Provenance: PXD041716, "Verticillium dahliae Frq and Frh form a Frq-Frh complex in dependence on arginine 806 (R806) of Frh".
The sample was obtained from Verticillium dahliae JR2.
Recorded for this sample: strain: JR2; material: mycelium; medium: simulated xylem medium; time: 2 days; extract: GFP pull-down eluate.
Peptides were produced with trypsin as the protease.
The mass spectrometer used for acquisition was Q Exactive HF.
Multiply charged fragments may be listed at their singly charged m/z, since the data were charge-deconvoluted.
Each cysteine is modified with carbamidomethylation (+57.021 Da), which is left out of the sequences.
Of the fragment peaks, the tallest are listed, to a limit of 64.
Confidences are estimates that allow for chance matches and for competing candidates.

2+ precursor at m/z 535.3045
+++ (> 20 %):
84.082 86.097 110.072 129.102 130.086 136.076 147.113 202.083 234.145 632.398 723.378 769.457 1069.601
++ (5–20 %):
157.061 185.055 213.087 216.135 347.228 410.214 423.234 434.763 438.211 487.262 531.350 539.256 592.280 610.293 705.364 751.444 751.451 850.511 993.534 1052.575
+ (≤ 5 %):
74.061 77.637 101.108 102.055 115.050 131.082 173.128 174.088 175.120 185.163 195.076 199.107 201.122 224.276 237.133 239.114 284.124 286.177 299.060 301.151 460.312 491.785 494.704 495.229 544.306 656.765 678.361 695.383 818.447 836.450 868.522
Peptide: SNVHTALLSK
Reliability: 99%
Alternatives: nothing close
Modified residues: none | Molecular formula: C46H80N14O15 | Cleavages seen: 9 of 9 | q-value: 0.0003 | Observed mass: 1068.594 Da | Stretches of unproven order: none
Peak assignments: y1 (147.113), y2 (234.145), y3 (347.228), y4 (460.312), y5 (531.350), y6 (632.398), y7 (769.457), y8 (868.522), y8^2 (434.763), y9^2 (491.785), b2 (202.083), b3 (301.151), b4 (438.211), b5 (539.256), b6 (610.293), b7 (723.378), y1-H2O (129.102), y1-NH3 (130.086), y2-H2O (216.135), y7-H2O (751.444), y8-H2O (850.511), b2-NH3 (185.055), b3-NH3 (284.124), b6-H2O (592.280), b7-H2O (705.364), b8-H2O (818.447), a2 (174.088), a4 (410.214), a7 (695.383), p (1069.601), LS-CO internal (173.128), LS internal (201.122), VH internal (237.133), HT internal (239.114), TAL internal (286.177), HTAL internal (423.234), immonium T (74.061), immonium K-NH3 (84.082), immonium L/I (86.097), immonium K (101.108), immonium H (110.072)